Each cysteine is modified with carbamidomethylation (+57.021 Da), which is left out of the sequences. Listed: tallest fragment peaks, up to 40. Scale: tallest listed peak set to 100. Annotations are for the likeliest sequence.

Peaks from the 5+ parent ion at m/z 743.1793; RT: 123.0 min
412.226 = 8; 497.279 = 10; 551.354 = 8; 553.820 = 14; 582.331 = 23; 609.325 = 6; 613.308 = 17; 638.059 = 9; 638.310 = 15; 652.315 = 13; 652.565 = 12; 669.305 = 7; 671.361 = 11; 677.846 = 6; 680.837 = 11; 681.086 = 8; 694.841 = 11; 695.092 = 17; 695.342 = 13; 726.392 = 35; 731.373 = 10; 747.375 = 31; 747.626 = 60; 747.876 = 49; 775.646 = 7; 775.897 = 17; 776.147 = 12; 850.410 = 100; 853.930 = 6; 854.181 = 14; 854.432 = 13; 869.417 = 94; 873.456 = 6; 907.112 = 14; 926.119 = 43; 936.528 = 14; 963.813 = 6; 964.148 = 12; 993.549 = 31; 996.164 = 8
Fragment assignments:
mz,ion
850.410,y24(3+)
869.417,y25(3+)
907.112,y26(3+)
926.119,y27(3+)
963.813,y28(3+)
996.164,y29(3+)
613.308,b5
726.392,b6
936.528,b8
993.549,b9
964.148,y28(3+)+i
Suggested sequence: WLQGQLPLGIGPGGFHGQTEHHVM[Oxidation]GGLTTNVTDIK
ID confidence: 0.60
Runners-up: none close

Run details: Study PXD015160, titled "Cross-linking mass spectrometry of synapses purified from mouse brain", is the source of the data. The sample originates from Mus musculus. Sample conditions: material: hippocampal synaptosomes; treatment: DSSO cross-linking. Digestion was done with trypsin. Setup: LTQ Orbitrap, CID.